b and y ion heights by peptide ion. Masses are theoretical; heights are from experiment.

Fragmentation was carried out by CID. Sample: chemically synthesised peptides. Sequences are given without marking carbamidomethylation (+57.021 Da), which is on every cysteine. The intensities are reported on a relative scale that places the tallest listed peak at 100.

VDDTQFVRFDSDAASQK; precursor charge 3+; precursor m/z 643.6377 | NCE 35
peak_mz:215.103, relInt:5, assignment:b2
peak_mz:330.130, relInt:4, assignment:b3
peak_mz:362.203, relInt:3, assignment:y3
peak_mz:411.185, relInt:1, assignment:y8²⁺
peak_mz:431.177, relInt:4, assignment:b4
peak_mz:433.241, relInt:4, assignment:y4
peak_mz:481.241, relInt:6, assignment:b8²⁺
peak_mz:484.720, relInt:6, assignment:y9²⁺
peak_mz:504.278, relInt:8, assignment:y5
peak_mz:554.775, relInt:3, assignment:b9²⁺
peak_mz:559.236, relInt:5, assignment:b5
peak_mz:562.770, relInt:45, assignment:y10²⁺
peak_mz:612.304, relInt:35, assignment:y11²⁺
peak_mz:619.305, relInt:11, assignment:y6
peak_mz:655.804, relInt:2, assignment:b11²⁺
peak_mz:685.839, relInt:33, assignment:y12²⁺
peak_mz:706.337, relInt:19, assignment:y7
peak_mz:713.318, relInt:4, assignment:b12²⁺
peak_mz:748.836, relInt:4, assignment:b13²⁺
peak_mz:749.868, relInt:15, assignment:y13²⁺
peak_mz:784.355, relInt:8, assignment:b14²⁺
peak_mz:800.392, relInt:13, assignment:y14²⁺
peak_mz:805.373, relInt:10, assignment:b7
peak_mz:821.364, relInt:7, assignment:y8
peak_mz:857.905, relInt:100, assignment:y15²⁺
peak_mz:891.900, relInt:6, assignment:b16²⁺
peak_mz:915.419, relInt:46, assignment:y16²⁺
peak_mz:961.474, relInt:2, assignment:b8
peak_mz:968.432, relInt:8, assignment:y9

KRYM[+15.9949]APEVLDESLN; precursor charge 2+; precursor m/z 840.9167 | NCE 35
peak_mz:246.145, relInt:1, assignment:y2
peak_mz:285.203, relInt:2, assignment:b2
peak_mz:333.177, relInt:2, assignment:y3
peak_mz:446.721, relInt:2, assignment:b7²⁺
peak_mz:448.267, relInt:2, assignment:b3
peak_mz:462.219, relInt:6, assignment:y4
peak_mz:496.255, relInt:3, assignment:b8²⁺
peak_mz:552.797, relInt:6, assignment:b9²⁺
peak_mz:577.246, relInt:4, assignment:y5
peak_mz:595.302, relInt:10, assignment:b4
peak_mz:610.311, relInt:20, assignment:b10²⁺
peak_mz:666.339, relInt:22, assignment:b5
peak_mz:674.832, relInt:16, assignment:b11²⁺
peak_mz:690.330, relInt:8, assignment:y6
peak_mz:718.348, relInt:23, assignment:b12²⁺
peak_mz:763.392, relInt:2, assignment:b6
peak_mz:774.890, relInt:100, assignment:b13²⁺
peak_mz:776.869, relInt:8, assignment:y13²⁺
peak_mz:789.399, relInt:4, assignment:y7
peak_mz:892.435, relInt:14, assignment:b7
peak_mz:991.503, relInt:27, assignment:b8
peak_mz:1015.494, relInt:11, assignment:y9
peak_mz:1086.531, relInt:5, assignment:y10
peak_mz:1104.587, relInt:31, assignment:b9
peak_mz:1219.614, relInt:36, assignment:b10
peak_mz:1348.657, relInt:7, assignment:b11
peak_mz:1396.630, relInt:2, assignment:y12
peak_mz:1435.689, relInt:2, assignment:b12
peak_mz:1552.731, relInt:2, assignment:y13

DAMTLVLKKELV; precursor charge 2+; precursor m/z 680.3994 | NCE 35
peak_mz:231.170, relInt:6, assignment:y2
peak_mz:318.112, relInt:5, assignment:b3
peak_mz:360.213, relInt:2, assignment:y3
peak_mz:365.247, relInt:3, assignment:y6²⁺
peak_mz:414.781, relInt:3, assignment:y7²⁺
peak_mz:419.159, relInt:25, assignment:b4
peak_mz:436.749, relInt:6, assignment:b8²⁺
peak_mz:471.323, relInt:11, assignment:y8²⁺
peak_mz:488.308, relInt:32, assignment:y4
peak_mz:500.797, relInt:3, assignment:b9²⁺
peak_mz:521.847, relInt:43, assignment:y9²⁺
peak_mz:532.244, relInt:19, assignment:b5
peak_mz:565.318, relInt:30, assignment:b10²⁺
peak_mz:587.367, relInt:44, assignment:y10²⁺
peak_mz:616.403, relInt:44, assignment:y5
peak_mz:621.860, relInt:100, assignment:b11²⁺
peak_mz:622.886, relInt:56, assignment:y11²⁺
peak_mz:631.312, relInt:100, assignment:b6
peak_mz:729.487, relInt:54, assignment:y6
peak_mz:744.396, relInt:14, assignment:b7
peak_mz:828.555, relInt:54, assignment:y7
peak_mz:872.491, relInt:8, assignment:b8
peak_mz:941.639, relInt:32, assignment:y8
peak_mz:1000.586, relInt:19, assignment:b9
peak_mz:1042.687, relInt:24, assignment:y9
peak_mz:1129.629, relInt:16, assignment:b10
peak_mz:1173.728, relInt:2, assignment:y10

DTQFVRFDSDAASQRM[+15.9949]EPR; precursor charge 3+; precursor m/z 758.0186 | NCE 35
peak_mz:272.172, relInt:35, assignment:y2
peak_mz:492.209, relInt:1, assignment:b4
peak_mz:531.261, relInt:33, assignment:y9²⁺
peak_mz:548.250, relInt:1, assignment:y4
peak_mz:632.291, relInt:20, assignment:y11²⁺
peak_mz:689.804, relInt:2, assignment:y12²⁺
peak_mz:704.351, relInt:2, assignment:y5
peak_mz:841.389, relInt:2, assignment:y14²⁺
peak_mz:862.903, relInt:5, assignment:b15²⁺
peak_mz:890.923, relInt:2, assignment:y15²⁺
peak_mz:894.447, relInt:3, assignment:b7
peak_mz:936.421, relInt:3, assignment:b16²⁺
peak_mz:1000.942, relInt:100, assignment:b17²⁺
peak_mz:1009.474, relInt:18, assignment:b8
peak_mz:1049.468, relInt:1, assignment:b18²⁺
peak_mz:1096.506, relInt:4, assignment:b9
peak_mz:1211.533, relInt:30, assignment:b10

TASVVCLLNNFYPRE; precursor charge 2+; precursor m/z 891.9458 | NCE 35
peak_mz:304.162, relInt:2, assignment:y2
peak_mz:401.214, relInt:100, assignment:y3
peak_mz:458.261, relInt:2, assignment:b5
peak_mz:564.278, relInt:58, assignment:y4
peak_mz:711.346, relInt:14, assignment:y5
peak_mz:712.853, relInt:4, assignment:y11²⁺
peak_mz:731.376, relInt:3, assignment:b7
peak_mz:762.387, relInt:1, assignment:y12²⁺
peak_mz:805.903, relInt:2, assignment:y13²⁺
peak_mz:818.419, relInt:12, assignment:b14²⁺
peak_mz:825.389, relInt:16, assignment:y6
peak_mz:844.460, relInt:6, assignment:b8
peak_mz:939.432, relInt:32, assignment:y7
peak_mz:958.503, relInt:5, assignment:b9
peak_mz:1052.516, relInt:14, assignment:y8
peak_mz:1072.546, relInt:8, assignment:b10
peak_mz:1165.600, relInt:6, assignment:y9
peak_mz:1219.614, relInt:34, assignment:b11
peak_mz:1325.631, relInt:15, assignment:y10
peak_mz:1382.677, relInt:76, assignment:b12
peak_mz:1424.699, relInt:5, assignment:y11
peak_mz:1479.730, relInt:3, assignment:b13

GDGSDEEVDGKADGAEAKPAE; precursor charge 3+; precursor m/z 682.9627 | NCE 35
peak_mz:230.077, relInt:2, assignment:b3
peak_mz:316.150, relInt:26, assignment:y3
peak_mz:317.109, relInt:7, assignment:b4
peak_mz:322.666, relInt:1, assignment:y6²⁺
peak_mz:358.185, relInt:4, assignment:y7²⁺
peak_mz:386.695, relInt:3, assignment:y8²⁺
peak_mz:432.136, relInt:8, assignment:b5
peak_mz:444.245, relInt:17, assignment:y4
peak_mz:479.727, relInt:6, assignment:y10²⁺
peak_mz:515.282, relInt:49, assignment:y5
peak_mz:543.775, relInt:16, assignment:y11²⁺
peak_mz:545.220, relInt:4, assignment:b11²⁺
peak_mz:561.179, relInt:10, assignment:b6
peak_mz:572.286, relInt:100, assignment:y12²⁺
peak_mz:580.739, relInt:8, assignment:b12²⁺
peak_mz:629.799, relInt:75, assignment:y13²⁺
peak_mz:638.252, relInt:26, assignment:b13²⁺
peak_mz:644.325, relInt:54, assignment:y6
peak_mz:666.763, relInt:5, assignment:b14²⁺
peak_mz:690.221, relInt:3, assignment:b7
peak_mz:702.281, relInt:15, assignment:b15²⁺
peak_mz:715.362, relInt:18, assignment:y7
peak_mz:743.855, relInt:89, assignment:y15²⁺
peak_mz:766.803, relInt:17, assignment:b16²⁺
peak_mz:772.384, relInt:45, assignment:y8
peak_mz:789.290, relInt:20, assignment:b8
peak_mz:802.321, relInt:20, assignment:b17²⁺
peak_mz:808.376, relInt:61, assignment:y16²⁺
peak_mz:865.889, relInt:93, assignment:y17²⁺
peak_mz:887.411, relInt:28, assignment:y9
peak_mz:904.317, relInt:17, assignment:b9
peak_mz:909.405, relInt:22, assignment:y18²⁺
peak_mz:914.895, relInt:4, assignment:b19²⁺
peak_mz:937.916, relInt:56, assignment:y19²⁺
peak_mz:950.414, relInt:36, assignment:b20²⁺
peak_mz:958.448, relInt:15, assignment:y10
peak_mz:961.338, relInt:4, assignment:b10
peak_mz:1089.433, relInt:5, assignment:b11
peak_mz:1143.564, relInt:3, assignment:y12
peak_mz:1160.470, relInt:3, assignment:b12
peak_mz:1275.497, relInt:2, assignment:b13